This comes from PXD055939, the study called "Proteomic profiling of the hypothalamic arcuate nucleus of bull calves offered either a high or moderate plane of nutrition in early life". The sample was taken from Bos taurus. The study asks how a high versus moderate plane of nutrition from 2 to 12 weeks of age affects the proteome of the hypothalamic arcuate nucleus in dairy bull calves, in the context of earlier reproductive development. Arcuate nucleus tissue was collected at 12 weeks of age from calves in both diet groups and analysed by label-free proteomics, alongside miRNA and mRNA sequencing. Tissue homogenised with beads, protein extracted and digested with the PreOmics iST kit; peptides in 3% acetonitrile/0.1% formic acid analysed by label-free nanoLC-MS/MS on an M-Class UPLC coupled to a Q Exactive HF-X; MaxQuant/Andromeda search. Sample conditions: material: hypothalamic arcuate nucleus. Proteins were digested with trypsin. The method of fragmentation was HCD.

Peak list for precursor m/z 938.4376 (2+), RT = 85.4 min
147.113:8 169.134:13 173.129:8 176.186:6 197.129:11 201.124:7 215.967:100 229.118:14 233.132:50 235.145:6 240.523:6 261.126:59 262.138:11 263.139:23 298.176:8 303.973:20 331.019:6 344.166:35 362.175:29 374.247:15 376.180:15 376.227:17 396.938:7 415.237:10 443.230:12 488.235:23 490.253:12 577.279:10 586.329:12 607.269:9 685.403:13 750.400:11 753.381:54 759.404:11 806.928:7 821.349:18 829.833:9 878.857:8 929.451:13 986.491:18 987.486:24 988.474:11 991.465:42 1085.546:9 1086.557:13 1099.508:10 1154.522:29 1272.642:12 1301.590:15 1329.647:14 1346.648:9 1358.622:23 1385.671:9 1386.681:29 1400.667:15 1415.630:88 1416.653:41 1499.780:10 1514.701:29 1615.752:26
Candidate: M[Oxidation]LTVGGFYGLDESDLDK - confident
PTMs: oxidation on M1
Monoisotopic mass: 1874.8608 Da
Precursor mass error: -0.1 ppm
Share of listed intensity explained: 46%
Bonds covered: 12 of 16
Identified fragments: y1 at 147.113; internal TV-CO at 173.129; b2-CH4SO at 197.129; internal TV at 201.124; internal LD at 229.118; a2 at 233.132; b2 at 261.126; y2 at 262.138; b3-CH4SO at 298.176; b3-H2O at 344.166; b3 at 362.175; b4-H2O at 443.230; y4 at 490.253; y5 at 577.279; y7 at 821.349; y9 at 991.465; y10 at 1154.522; y11 at 1301.590; y12 at 1358.622; y13 at 1415.630; y14 at 1514.701; y15 at 1615.752